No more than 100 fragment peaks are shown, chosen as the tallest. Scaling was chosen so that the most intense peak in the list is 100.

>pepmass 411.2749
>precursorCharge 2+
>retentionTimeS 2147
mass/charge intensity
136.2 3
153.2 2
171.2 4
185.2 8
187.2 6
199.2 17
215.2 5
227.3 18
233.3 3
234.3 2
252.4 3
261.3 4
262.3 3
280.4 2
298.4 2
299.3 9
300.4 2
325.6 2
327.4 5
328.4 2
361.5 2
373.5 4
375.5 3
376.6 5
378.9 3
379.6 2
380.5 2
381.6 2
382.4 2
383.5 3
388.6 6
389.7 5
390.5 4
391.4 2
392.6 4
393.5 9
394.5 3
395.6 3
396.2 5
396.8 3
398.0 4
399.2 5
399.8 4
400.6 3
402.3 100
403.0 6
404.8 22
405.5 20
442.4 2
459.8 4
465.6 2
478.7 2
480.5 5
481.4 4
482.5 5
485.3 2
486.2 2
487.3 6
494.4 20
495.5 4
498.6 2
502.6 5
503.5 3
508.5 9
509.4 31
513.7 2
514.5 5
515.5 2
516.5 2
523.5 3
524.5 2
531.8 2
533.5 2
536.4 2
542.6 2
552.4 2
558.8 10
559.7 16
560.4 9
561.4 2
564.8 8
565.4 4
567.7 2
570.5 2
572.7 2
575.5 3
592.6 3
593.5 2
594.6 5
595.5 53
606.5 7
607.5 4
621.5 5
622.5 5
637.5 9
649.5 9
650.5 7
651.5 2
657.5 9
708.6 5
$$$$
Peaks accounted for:
252.4  y2 +VK[Label:13C(6)]
494.4  y4 +IE
595.5  y5 +T
708.6  y6 +L
227.3  b2 +IL
552.4  b5-H2O
199.2  a2
402.3  parent-H2O++
495.5  y4 M+1
Best candidate: ILTIEVK[Label:13C(6)] (0.99)
PTMs: a heavy SILAC label on K7; Precursor error: -1.6 ppm; Intensity explained: 34%; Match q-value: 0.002; Protein: DnaJ homolog subfamily B member 1 (DNAJB1, P25685); Location: 203-209; Observed mass: 820.535 Da; Order taken from the database: I4-E5, V6-K7

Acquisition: The material is from Homo sapiens. Sample details: strain: HCT116; material: cells; treatment: anti-FLAG immunoprecipitation (iChIP of p16INK4A locus). Protease: trypsin. Fragmentation: CID; instrument: LTQ Orbitrap Velos. Fragment m/z values are accurate only to about 0.5.